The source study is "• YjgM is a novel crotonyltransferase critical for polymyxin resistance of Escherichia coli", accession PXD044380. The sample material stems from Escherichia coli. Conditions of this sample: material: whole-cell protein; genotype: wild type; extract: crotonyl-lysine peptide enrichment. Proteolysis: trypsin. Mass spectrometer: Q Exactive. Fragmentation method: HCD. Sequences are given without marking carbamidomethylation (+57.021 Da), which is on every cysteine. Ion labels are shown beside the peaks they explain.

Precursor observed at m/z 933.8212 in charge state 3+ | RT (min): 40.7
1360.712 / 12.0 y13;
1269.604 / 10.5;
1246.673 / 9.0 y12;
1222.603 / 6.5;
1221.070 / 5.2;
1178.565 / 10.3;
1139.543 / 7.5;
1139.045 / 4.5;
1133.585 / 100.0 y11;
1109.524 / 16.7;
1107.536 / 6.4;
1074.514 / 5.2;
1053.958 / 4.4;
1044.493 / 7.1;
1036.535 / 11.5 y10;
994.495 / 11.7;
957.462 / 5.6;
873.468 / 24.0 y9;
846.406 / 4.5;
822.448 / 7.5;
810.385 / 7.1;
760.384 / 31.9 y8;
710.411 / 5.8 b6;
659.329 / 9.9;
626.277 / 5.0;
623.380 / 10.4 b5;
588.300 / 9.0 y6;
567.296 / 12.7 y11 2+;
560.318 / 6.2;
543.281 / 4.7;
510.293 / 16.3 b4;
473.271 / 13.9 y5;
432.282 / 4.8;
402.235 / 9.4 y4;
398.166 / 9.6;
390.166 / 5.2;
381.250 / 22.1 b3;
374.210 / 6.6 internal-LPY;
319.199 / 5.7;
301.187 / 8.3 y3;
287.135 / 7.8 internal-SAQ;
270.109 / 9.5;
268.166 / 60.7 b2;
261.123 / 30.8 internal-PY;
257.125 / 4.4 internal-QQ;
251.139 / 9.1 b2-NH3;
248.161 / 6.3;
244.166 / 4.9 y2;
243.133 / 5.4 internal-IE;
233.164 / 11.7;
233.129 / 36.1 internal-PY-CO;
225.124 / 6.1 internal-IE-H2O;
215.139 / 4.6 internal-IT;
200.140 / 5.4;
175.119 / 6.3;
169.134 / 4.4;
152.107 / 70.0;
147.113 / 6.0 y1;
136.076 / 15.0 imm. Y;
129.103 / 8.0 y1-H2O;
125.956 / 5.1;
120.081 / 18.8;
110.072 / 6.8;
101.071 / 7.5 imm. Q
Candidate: AK(cr)IELSSAQQTDVNLPYITADATGPK
Estimated confidence: high, 99%
PTMs: crotonylation on K2
Formula: C123H199N31O43
Mass error: +2.8 ppm
Share of listed intensity explained: 62%
Cleavages seen: 17 of 25
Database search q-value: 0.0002
Neutral mass: 2798.442 Da
Residues whose order the peaks leave open: A1-K2, S7-V13, T19-A20